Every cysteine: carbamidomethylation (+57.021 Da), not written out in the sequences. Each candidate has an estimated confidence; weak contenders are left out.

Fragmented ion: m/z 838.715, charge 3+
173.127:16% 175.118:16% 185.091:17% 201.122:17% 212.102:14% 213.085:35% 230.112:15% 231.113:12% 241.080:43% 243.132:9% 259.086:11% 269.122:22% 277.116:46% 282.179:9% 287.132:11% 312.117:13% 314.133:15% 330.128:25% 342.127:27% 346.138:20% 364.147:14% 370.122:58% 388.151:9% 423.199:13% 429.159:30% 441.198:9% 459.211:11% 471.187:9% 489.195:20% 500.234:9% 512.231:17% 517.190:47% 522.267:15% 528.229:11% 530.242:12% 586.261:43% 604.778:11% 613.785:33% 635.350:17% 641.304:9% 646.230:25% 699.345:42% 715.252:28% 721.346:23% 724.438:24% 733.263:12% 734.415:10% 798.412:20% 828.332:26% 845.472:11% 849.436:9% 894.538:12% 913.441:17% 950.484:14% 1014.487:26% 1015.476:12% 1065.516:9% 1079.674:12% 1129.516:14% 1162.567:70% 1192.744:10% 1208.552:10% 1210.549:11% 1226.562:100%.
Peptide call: (pyro)-QEEFESIEEALPDTDVLYM(ox)TR
Posterior probability: 99%
Modified residues: cyclisation to pyroglutamate on the N-terminus and oxidation on M19 | Elemental formula: C109H164N24O42S | Monoisotopic mass: 2513.1156 Da | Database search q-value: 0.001 | Taxon: Homo sapiens | Observed mass: 2513.123 Da
Ions assigned:
173.127:16%[int SI-CO] 175.118:16%[y1] 185.091:17%[?] 201.122:17%[int SI] 212.102:14%[y3++] 213.085:35%[a2] 230.112:15%[?] 231.113:12%[?] 241.080:43%[b2] 243.132:9%[int IE] 259.086:11%[?] 269.122:22%[?] 277.116:46%[int EF] 282.179:9%[int ALP] 287.132:11%[?] 312.117:13%[int EEA-H2O] 314.133:15%[int PDT] 330.128:25%[int EEA] 342.127:27%[a3] 346.138:20%[int FES-H2O] 364.147:14%[int FES] 370.122:58%[b3] 388.151:9%[?] 423.199:13%[y3] 429.159:30%[int PDTD] 441.198:9%[?] 459.211:11%[?] 471.187:9%[?] 489.195:20%[a4] 500.234:9%[?] 512.231:17%[?] 517.190:47%[b4] 522.267:15%[y4-CH4SO] 528.229:11%[int PDTDV] 530.242:12%[?] 586.261:43%[y4] 604.778:11%[y10-H2O++] 613.785:33%[y10++] 635.350:17%[y5-CH4SO] 641.304:9%[?] 646.230:25%[b5] 699.345:42%[y5] 715.252:28%[b6-H2O] 721.346:23%[?] 724.438:24%[?] 733.263:12%[b6] 734.415:10%[y6-CH4SO] 798.412:20%[y6] 828.332:26%[b7-H2O] 845.472:11%[?] 849.436:9%[y7-CH4SO] 894.538:12%[?] 913.441:17%[y7] 950.484:14%[y8-CH4SO] 1014.487:26%[y8] 1015.476:12%[?] 1065.516:9%[y9-CH4SO] 1079.674:12%[?] 1129.516:14%[y9] 1162.567:70%[y10-CH4SO] 1192.744:10%[?] 1208.552:10%[y10-H2O] 1210.549:11%[?] 1226.562:100%[y10].

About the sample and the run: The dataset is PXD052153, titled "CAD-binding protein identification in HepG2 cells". The sample analysed here came from Homo sapiens. The sample: strain: HepG2; material: cell lysate; genotype: stable expression of FLAG-tagged CAD; treatment: pull-down with bait FLAG-CAD; extract: anti-FLAG M2 affinity purification, on-bead tryptic digest. The peptides result from digestion with trypsin. Acquired on Q Exactive with HCD.